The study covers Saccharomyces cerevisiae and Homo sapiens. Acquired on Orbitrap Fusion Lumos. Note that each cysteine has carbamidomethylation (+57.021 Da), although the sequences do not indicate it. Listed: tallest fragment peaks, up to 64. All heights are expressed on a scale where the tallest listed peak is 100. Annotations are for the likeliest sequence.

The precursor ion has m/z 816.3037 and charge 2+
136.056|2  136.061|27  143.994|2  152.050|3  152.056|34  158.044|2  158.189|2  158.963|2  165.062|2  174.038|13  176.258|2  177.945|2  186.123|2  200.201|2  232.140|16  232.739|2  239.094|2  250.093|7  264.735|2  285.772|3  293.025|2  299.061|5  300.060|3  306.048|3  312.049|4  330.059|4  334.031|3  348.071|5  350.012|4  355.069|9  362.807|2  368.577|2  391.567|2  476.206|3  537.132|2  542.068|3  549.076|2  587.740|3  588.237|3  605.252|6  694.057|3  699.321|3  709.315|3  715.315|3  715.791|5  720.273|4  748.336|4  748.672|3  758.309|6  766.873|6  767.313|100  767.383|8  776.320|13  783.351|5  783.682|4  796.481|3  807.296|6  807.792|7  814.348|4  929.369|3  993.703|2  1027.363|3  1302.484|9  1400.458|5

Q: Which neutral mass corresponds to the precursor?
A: The expression (m/z − 1.00728) × 2 evaluates to 1630.593 Da.

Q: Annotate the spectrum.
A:
y2 +GR: 232.140
y4 +ED: 476.206
y5 +E: 605.252
y6 +D: 720.273
b8: 1027.363
b11 +EED: 1400.458
y10-H3PO4++: 587.740
b6-H3PO4: 699.321
b7-H3PO4: 814.348
b8-H3PO4: 929.369
b11-H3PO4: 1302.484
prec-H3PO4++: 767.313
prec-H2O++: 807.296
prec-NH3++: 807.792
y10-H3PO4++ iso1: 588.237

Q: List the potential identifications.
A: MLDRNS[Phospho]DDEEDGR [99%]

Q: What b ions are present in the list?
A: b8 and b11.